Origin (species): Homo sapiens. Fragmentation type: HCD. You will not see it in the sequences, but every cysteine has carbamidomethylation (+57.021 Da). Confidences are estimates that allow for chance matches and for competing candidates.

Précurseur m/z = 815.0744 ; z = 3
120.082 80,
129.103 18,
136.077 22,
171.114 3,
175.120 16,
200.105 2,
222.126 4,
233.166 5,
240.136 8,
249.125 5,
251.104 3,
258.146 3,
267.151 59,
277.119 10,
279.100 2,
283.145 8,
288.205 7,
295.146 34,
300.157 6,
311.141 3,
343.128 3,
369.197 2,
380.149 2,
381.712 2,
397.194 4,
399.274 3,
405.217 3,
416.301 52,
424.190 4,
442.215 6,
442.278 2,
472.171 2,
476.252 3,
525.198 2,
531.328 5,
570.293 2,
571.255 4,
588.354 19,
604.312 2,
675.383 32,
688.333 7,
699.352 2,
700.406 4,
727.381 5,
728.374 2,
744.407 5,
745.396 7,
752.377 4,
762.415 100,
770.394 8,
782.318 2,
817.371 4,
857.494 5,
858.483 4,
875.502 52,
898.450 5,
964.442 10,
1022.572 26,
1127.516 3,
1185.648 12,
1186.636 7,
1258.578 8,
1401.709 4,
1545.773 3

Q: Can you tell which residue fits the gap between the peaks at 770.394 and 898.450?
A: The difference is 128.056, which corresponds to glutamine (Q), residue mass 128.059.

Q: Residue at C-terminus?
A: Arginine (R).

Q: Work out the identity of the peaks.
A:
175.120	y1
288.205	y2
416.301	y3
531.328	y4
588.354	y5
675.383	y6
762.415	y7
381.712	y7^2
875.502	y8
1022.572	y9
1185.648	y10
1401.709	y12
1545.773	y14
699.352	b5
770.394	b6
898.450	b7
1258.578	b11
399.274	y3-NH3
744.407	y7-H2O
745.396	y7-NH3
857.494	y8-H2O
858.483	y8-NH3
752.377	b6-H2O
200.105	AQ internal
251.104	DY-CO internal
279.100	DY internal
283.145	YF-CO internal
311.141	YF internal
380.149	TDY internal
120.082	immonium F
136.077	immonium Y

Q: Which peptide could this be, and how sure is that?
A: [+43.0058]-EEQLRAQGSTDYFLSSGDKIR 99%

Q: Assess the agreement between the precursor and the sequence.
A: The calculated value is m/z 815.0665, and the resulting error is +9.7 ppm.

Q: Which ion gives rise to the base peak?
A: Identity of m/z 762.415: y7 - the last 7 residues (SSGDKIR), charge 1+.